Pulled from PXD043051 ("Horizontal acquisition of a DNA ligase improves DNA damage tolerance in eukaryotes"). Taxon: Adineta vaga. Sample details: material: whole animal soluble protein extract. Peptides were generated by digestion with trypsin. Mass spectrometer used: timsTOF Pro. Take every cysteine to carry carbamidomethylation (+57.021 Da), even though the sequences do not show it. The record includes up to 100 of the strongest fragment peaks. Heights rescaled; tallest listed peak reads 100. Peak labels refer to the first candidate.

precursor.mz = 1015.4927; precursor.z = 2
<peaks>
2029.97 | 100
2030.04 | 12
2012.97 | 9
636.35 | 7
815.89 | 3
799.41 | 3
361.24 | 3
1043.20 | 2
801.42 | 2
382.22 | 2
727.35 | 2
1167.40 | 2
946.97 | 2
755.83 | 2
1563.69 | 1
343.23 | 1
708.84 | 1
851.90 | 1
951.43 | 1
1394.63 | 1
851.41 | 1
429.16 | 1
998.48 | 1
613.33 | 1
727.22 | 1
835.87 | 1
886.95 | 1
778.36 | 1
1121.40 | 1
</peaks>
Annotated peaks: y3 +TLK at 361.24, y5 +HD at 613.33, y12 at 1394.63, y14++ +HV at 815.89, y15++ +A at 851.41, b6 at 636.35, b7 +Y at 799.41, y3-H2O at 343.23, precursor at 2029.97, y15++ 13C at 851.90
Peptide candidates:
- LQSAHVYGFGENNHDTLK [0.90]
PTMs: none
Mass error: +2.7 ppm
Backbone bonds with an ion: 6 of 17
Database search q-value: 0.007
Neutral mass: 2028.971 Da
Order not shown by the fragments: L1-S3, H5-V6, G8-N13, H14-D15, T16-K18